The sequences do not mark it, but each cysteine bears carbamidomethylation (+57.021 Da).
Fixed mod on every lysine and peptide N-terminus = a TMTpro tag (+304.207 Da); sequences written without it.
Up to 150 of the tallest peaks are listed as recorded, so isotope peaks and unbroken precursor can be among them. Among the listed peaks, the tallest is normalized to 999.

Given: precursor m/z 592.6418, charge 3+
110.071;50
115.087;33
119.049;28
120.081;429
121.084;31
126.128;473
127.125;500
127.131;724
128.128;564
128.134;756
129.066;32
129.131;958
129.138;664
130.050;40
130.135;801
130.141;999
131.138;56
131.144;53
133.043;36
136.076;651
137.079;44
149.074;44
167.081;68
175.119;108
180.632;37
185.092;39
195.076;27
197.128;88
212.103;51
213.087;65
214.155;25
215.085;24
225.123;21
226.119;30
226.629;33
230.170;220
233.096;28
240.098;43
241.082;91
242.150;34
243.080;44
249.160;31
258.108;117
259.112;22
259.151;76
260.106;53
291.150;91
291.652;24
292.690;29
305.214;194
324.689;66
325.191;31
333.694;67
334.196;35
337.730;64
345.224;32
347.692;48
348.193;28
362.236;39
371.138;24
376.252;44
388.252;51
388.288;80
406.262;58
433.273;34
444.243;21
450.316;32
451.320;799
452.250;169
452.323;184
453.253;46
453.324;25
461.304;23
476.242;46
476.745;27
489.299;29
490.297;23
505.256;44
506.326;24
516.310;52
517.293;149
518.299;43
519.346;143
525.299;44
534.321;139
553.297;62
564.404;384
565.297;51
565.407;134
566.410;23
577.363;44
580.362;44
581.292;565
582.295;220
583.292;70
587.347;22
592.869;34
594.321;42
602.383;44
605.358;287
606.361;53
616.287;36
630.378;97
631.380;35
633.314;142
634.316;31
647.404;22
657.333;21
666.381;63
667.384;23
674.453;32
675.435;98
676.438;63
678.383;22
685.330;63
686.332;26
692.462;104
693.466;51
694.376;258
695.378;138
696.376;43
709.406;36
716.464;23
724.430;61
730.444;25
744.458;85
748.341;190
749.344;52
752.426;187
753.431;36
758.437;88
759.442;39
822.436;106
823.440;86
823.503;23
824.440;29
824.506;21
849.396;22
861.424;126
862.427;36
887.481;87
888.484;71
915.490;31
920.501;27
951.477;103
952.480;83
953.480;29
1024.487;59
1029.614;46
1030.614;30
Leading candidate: AGTAFYIDQCAVR
Confidence: firm
Alternatives: none found
Chemical formula: C72[13C]7H123N19[15N]2O23S; Calculated mass: 1774.8997 Da; Precursor error: +2.2 ppm; Share of listed intensity explained: 55%; Backbone bonds with an ion: 11 of 12; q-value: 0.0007; Order taken from the database: A11-V12
Peak assignments:
120.081: Imm-F
121.084: Imm-F 13C
126.128: reporter ion
127.125: reporter ion
127.131: reporter ion
128.128: reporter ion
128.134: reporter ion
129.131: reporter ion
129.138: reporter ion
130.135: reporter ion
130.141: reporter ion
131.138: reporter ion
131.144: reporter ion
133.043: Imm-C(cam)
136.076: Imm-Y
137.079: Imm-Y 13C
175.119: y1
305.214: tag ion
345.224: y3
376.252: b1
433.273: b2
505.256: y4
506.326: a3
516.310: b3-H2O
534.321: b3
577.363: a4
587.347: b4-H2O
605.358: b4
606.361: b4 13C
616.287: y5-NH3
633.314: y5
634.316: y5 13C
724.430: a5
748.341: y6
749.344: y6 13C
752.426: b5
753.431: b5 13C
861.424: y7
862.427: y7 13C
915.490: b6
1024.487: y8
Probable co-eluting peptide: M(+15.99)ELQEMQLK (3+), giving y1 451.320, y2 564.404, b2 581.292, y3 692.462, b3 694.376, b4 822.436, y4 823.503, b5 951.477

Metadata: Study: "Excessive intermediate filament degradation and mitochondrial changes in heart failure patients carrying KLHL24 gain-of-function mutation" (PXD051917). The sample comes from Homo sapiens. Protease for the digest: trypsin. The instrument was Orbitrap Exploris 480, and the fragmentation method was HCD.